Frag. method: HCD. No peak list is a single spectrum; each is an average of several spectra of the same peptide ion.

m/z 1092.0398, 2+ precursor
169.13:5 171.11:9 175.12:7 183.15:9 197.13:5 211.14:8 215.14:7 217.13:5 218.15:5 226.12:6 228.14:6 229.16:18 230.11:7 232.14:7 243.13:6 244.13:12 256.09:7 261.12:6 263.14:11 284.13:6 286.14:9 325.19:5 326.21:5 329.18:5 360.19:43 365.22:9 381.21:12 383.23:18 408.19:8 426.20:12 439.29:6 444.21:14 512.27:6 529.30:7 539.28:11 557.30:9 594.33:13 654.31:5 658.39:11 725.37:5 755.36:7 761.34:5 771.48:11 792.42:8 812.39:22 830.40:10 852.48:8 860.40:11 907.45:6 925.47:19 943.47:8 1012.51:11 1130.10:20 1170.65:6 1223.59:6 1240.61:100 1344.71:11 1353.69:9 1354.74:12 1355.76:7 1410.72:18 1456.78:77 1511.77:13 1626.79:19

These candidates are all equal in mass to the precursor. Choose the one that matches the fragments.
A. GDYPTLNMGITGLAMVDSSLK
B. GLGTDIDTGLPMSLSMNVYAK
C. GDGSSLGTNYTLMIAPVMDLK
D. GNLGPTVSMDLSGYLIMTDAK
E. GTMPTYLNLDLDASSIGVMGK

Option B, GLGTDIDTGLPMSLSMNVYAK. Matched b and y ions stand at 1 for A, 18 for B, 0 for C, 1 for D and 1 for E.

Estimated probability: 99%
Peak assignments:
b2 171.11
internal-LP-28 183.15
internal-LP 211.14
y2 218.15
b3 228.14
internal-VY 263.14
b4 329.18
y3 381.21
b5-18 426.20
b5 444.21
a6 529.30
b6-18 539.28
b6 557.30
y5 594.33
b7-18 654.31
y6 725.37
b8-18 755.36
y7 812.39
b9 830.40
b10 943.47
y9 1012.51
y11-17 1223.59
y11 1240.61
y12 1353.69
y13 1410.72
y14 1511.77
y15 1626.79